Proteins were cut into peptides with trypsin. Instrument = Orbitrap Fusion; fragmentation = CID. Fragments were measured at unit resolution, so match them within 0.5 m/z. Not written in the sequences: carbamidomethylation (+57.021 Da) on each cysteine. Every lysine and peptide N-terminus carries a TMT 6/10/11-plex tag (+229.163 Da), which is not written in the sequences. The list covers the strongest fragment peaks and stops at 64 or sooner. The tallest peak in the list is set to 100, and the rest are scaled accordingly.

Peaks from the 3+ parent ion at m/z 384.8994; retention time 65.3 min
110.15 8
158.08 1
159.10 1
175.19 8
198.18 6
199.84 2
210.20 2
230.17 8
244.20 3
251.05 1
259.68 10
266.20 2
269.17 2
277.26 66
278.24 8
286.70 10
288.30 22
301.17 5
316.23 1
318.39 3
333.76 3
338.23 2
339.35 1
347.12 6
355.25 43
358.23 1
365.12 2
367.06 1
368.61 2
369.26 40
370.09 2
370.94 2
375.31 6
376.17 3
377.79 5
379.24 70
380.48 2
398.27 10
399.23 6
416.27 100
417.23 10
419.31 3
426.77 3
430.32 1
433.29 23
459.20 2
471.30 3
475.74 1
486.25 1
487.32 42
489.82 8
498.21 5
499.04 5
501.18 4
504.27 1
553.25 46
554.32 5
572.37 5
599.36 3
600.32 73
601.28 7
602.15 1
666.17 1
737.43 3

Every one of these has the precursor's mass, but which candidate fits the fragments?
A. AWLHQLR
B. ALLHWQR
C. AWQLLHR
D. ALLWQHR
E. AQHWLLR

Option A: AWLHQLR. The b and y ion matches total 15 for A, 5 for B, 7 for C, 5 for D and 6 for E.

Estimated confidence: firm
Ion assignments: 175.19: y1, 288.30: y2, 416.27: y3, 553.25: y4, 277.26: y4 2+, 333.76: y5 2+, 426.77: y6 2+, 301.17: b1, 487.32: b2, 600.32: b3, 737.43: b4, 369.26: b4 2+, 433.29: b5 2+, 489.82: b6 2+, 398.27: y3-H2O, 572.37: a3, 379.24: parent-H2O 3+, 110.15: H immonium, 417.23: y3 iso1, 554.32: y4 iso1, 601.28: b3 iso1